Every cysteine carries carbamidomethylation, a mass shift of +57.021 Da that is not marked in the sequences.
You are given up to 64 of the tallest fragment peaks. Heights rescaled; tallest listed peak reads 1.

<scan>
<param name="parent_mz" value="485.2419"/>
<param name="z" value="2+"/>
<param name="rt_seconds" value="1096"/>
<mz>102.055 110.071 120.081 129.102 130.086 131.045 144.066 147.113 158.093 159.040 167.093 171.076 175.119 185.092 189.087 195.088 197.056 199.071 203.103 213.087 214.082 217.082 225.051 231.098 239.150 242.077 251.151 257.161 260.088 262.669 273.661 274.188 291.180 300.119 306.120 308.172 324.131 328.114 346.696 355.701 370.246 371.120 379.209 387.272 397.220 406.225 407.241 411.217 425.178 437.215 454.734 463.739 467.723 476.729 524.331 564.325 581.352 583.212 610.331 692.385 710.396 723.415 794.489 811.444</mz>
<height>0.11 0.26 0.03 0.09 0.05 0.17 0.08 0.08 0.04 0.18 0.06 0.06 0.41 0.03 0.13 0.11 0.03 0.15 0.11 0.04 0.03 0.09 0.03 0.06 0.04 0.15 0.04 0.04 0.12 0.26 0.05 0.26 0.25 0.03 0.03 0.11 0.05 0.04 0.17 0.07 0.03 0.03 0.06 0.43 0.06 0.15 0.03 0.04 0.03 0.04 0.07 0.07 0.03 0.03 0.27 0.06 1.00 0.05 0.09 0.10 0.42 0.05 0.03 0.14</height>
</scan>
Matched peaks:
175.119  y(1)
274.188  y(2)
387.272  y(3)
524.331  y(4)
262.669  y(4)^2+
581.352  y(5)
291.180  y(5)^2+
710.396  y(6)
355.701  y(6)^2+
811.444  y(7)
406.225  y(7)^2+
159.040  b(1)
260.088  b(2)
583.212  b(5)
158.093  y(1)-NH3
257.161  y(2)-NH3
370.246  y(3)-NH3
564.325  y(5)-NH3
692.385  y(6)-H2O
346.696  y(6)-H2O^2+
397.220  y(7)-H2O^2+
242.077  b(2)-H2O
371.120  b(3)-H2O
131.045  a(1)
476.729  p-NH3^2+
167.093  internal GH-CO
195.088  internal GH
203.103  internal TE-CO
213.087  internal TE-H2O
231.098  internal TE
251.151  internal HL
306.120  internal EGH-H2O
308.172  internal GHL
324.131  internal EGH
407.241  internal GHLV
425.178  internal TEGH
437.215  internal EGHL
102.055  immonium E
110.071  immonium H
Interpretation: (carb)-DTEGHLVR, very strong, 99%
Precursor error: +1.7 ppm; Share of listed intensity explained: 80%; Bonds covered: 7 of 7; From protein: Na(+)/H(+) exchange regulatory cofactor NHE-RF3 (PDZK1, Q5T2W1); Protein positions: 29-36; Taxon: Homo sapiens; Neutral mass: 968.469 Da; Order not fixed by the main ion series: none

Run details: The biological material was derived from Homo sapiens. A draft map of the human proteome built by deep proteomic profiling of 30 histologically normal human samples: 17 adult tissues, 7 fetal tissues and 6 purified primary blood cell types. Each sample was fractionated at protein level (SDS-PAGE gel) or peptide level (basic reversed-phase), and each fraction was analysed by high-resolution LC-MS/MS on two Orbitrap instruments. The sample: clinical group: histologically normal; time: adult; material: kidney; extract: basic reversed-phase peptide fractionation; method: basic reversed-phase fractionation, LTQ Orbitrap Velos; fraction: 03. Digestion protease: trypsin. The fragmentation method was HCD.